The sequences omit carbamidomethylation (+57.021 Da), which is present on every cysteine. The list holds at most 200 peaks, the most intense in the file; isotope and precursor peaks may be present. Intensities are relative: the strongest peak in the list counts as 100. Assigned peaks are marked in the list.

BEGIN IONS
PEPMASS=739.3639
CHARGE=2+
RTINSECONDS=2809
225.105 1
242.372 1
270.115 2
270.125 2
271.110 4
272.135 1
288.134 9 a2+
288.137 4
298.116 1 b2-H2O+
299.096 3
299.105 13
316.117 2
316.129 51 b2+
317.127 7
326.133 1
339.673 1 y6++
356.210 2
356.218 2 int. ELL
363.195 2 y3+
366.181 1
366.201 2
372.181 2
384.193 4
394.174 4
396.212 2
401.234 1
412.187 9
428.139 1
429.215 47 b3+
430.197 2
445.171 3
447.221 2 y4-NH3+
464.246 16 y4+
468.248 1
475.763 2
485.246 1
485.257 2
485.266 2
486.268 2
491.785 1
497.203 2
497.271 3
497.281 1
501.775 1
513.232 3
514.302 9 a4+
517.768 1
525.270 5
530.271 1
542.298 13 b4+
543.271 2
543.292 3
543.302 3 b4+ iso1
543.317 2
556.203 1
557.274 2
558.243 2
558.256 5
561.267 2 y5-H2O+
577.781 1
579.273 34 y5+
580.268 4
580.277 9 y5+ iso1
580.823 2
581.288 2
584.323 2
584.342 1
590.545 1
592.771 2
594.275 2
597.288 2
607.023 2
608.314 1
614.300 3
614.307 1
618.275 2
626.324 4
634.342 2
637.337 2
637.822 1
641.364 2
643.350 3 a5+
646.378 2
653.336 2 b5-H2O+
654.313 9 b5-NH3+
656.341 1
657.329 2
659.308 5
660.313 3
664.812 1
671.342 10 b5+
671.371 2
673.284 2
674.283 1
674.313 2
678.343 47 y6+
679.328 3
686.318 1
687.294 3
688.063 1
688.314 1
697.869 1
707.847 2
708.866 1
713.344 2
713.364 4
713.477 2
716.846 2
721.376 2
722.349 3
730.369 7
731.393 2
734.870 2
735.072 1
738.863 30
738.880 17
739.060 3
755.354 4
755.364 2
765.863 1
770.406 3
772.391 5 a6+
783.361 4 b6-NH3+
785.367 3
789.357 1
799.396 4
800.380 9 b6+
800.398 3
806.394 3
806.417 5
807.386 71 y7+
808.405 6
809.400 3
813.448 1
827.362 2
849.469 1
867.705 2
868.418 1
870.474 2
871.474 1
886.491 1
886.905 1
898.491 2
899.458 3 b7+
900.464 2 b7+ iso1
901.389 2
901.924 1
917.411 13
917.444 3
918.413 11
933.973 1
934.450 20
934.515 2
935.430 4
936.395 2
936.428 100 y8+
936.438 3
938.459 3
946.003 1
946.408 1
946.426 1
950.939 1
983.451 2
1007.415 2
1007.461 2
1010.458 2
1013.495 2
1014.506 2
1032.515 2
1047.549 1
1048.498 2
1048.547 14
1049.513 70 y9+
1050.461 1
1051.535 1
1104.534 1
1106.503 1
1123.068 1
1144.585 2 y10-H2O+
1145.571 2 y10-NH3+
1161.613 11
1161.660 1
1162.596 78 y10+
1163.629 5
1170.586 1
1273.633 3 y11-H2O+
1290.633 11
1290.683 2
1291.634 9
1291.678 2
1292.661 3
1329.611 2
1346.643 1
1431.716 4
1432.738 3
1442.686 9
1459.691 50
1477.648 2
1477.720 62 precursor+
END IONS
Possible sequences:
#1 WELLQ(deam)Q(deam)VDTSTR	confident
PTMs: deamidation on Q5 and deamidation on Q6; Molecular formula: C64H100N16O24; Explained intensity: 56%; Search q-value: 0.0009; Residues the ladder does not order: W1-E2, S10-R12

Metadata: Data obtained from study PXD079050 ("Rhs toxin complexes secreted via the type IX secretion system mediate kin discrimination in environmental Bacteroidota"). Species sampled: Chryseobacterium nematophagum. Recorded for this sample: material: culture supernatant (secreted proteins); genotype: wild type; time: overnight culture; extract: TCA precipitation. Proteins were proteolysed with trypsin. Which instrument? timsTOF HT.